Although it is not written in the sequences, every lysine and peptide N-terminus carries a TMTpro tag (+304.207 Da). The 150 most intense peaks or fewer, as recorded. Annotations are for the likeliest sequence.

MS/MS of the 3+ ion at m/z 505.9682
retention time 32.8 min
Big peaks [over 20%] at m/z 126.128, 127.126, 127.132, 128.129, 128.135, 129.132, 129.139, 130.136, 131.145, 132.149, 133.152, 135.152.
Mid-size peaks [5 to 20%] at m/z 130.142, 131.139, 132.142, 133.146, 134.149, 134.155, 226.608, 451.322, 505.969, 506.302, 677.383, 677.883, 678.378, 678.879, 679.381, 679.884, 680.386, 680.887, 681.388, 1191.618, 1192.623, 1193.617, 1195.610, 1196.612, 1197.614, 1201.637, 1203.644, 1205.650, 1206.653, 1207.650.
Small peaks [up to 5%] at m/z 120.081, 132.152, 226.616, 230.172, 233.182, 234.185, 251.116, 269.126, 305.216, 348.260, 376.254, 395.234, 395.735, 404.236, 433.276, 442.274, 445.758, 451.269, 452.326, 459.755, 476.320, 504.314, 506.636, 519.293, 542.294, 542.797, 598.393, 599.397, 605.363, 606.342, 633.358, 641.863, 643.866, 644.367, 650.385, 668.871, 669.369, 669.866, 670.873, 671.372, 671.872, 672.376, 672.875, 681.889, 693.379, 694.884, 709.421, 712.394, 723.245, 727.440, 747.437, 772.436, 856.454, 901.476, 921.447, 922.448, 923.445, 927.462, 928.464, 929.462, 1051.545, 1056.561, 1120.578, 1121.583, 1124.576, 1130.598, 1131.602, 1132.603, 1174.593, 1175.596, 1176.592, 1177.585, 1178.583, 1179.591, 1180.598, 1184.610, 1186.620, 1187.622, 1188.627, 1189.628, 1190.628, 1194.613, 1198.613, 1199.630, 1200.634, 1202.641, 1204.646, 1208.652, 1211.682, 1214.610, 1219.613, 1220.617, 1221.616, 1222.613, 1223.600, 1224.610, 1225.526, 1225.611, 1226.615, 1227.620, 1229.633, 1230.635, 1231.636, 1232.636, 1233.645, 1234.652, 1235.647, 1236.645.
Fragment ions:
- immonium F, 120.081
- tag reporter, 126.128
- tag reporter, 127.126
- tag reporter, 127.132
- tag reporter, 128.129
- tag reporter, 128.135
- tag reporter, 129.132
- tag reporter, 129.139
- tag reporter, 130.136
- tag reporter, 130.142
- tag reporter, 131.139
- tag reporter, 131.145
- tag reporter, 132.142
- tag reporter, 132.149
- tag reporter, 132.152
- tag reporter, 133.146
- tag reporter, 133.152
- tag reporter, 134.149
- tag reporter, 134.155
- tag reporter, 135.152
- tag ion, 305.216
- a1+, 348.260
- b1+, 376.254
- b5++, 395.234
- b5++ 13C, 395.735
- b2+, 433.276
- y4++, 442.274
- y1+, 451.322
- y1+ 13C, 452.326
- b6++, 459.755
- a3+, 476.320
- b3+, 504.314
- parent+++, 505.969
- parent+++ 13C, 506.302
- parent+++ 13C2, 506.636
- y2+, 598.393
- y2+ 13C, 599.397
- a4+, 605.363
- b4+, 633.358
- y3-H2O+, 709.421
- y3+, 727.440
- b5-NH3+, 772.436
- b6-NH3+, 901.476
Candidate: AGAEREFK
Estimated confidence: 0.90
Lower-ranked matches: none found
Precursor error: +8.3 ppm
Explained intensity: 60%
Bonds covered: 7 of 7
Protein: ADP/ATP translocase 2 (Slc25a5, P51881)
Position in protein: 148-155
Protein's organism: Mus musculus
Neutral mass: 1514.883 Da
Residues the ladder does not order: none

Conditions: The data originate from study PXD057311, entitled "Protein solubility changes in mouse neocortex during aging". Sample from Mus musculus. Experimental condition: run type: fraction series; material: neocortex; fraction: basic pH fraction 64. Protease for the digest: trypsin. MS2 spectra: HCD, acquired on Orbitrap Exploris 480.